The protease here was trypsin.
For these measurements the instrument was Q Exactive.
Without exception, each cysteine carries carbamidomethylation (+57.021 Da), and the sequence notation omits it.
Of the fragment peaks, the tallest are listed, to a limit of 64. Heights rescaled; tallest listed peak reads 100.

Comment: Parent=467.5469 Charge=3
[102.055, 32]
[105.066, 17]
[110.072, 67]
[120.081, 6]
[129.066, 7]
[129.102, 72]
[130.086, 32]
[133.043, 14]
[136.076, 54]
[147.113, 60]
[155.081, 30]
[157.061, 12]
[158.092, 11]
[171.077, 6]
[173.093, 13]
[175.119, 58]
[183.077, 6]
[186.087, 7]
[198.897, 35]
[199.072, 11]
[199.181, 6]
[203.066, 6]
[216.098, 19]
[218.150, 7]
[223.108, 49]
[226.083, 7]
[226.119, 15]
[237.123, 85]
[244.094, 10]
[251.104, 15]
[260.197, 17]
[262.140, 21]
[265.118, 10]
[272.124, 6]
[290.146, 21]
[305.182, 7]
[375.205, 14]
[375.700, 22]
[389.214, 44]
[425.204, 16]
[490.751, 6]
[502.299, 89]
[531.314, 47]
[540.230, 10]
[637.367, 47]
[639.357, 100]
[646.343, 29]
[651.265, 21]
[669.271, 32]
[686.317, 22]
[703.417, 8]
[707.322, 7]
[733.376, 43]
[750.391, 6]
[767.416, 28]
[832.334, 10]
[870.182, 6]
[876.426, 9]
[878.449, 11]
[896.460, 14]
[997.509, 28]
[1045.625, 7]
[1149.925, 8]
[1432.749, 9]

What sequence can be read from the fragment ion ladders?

The precursor is at m/z 467.5469, its charge is 3+, and its neutral mass is 1399.619 Da.

y ladder as read from the C-terminus, with water plus a proton (19.018) as the base:
y1 175.119: +156.101 = R
y2 290.146: +115.027 = D
y3 389.214: +99.068 = V
y4 502.299: +113.085 = L/I
y5 639.357: +137.058 = H
y6 767.416: +128.059 = Q
y7 896.460: +129.044 = E
y8 997.509: +101.049 = T
From the final y ion to the whole peptide (MH+): 403.12 = a gap, not read here

The steps fix {403.12}TEQHLVDR, where a mass stands for residues that they leave open. L = Leu or Ile.

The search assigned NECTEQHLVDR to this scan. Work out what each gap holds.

- NEC(+57.02): calculated 403.116, observed 403.12
Its calculated mass is 1399.615 Da, and the precursor gives 1399.619.

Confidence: firm
What each peak is:
m/z 175.119: y1 +R
m/z 290.146: y2 +D
m/z 389.214: y3 +V
m/z 502.299: y4 +L
m/z 639.357: y5 +H
m/z 767.416: y6 +Q
m/z 896.460: y7 +E
m/z 997.509: y8 +T
m/z 244.094: b2 +NE
m/z 158.092: y1-NH3
m/z 750.391: y6-NH3
m/z 375.205: y6-H2O²⁺
m/z 375.700: y6-NH3²⁺
m/z 878.449: y7-H2O
m/z 226.083: b2-H2O
m/z 216.098: a2
m/z 102.055: E immonium
m/z 110.072: H immonium
m/z 133.043: C(cam) immonium